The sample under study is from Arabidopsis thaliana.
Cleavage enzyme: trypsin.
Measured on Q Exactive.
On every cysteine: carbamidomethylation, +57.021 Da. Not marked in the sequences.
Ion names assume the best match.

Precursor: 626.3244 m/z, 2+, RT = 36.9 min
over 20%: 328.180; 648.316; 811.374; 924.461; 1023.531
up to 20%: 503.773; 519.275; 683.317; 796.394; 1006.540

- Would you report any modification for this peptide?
  No.

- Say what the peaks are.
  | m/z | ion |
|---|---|
| 519.275 | y4 |
| 648.316 | y5 +E |
| 811.374 | y6 +Y |
| 924.461 | y7 +I |
| 1023.531 | y8 +V |
| 328.180 | b3 +DLV |

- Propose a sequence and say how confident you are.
  1. DLVIYEMNVR	firm, 99%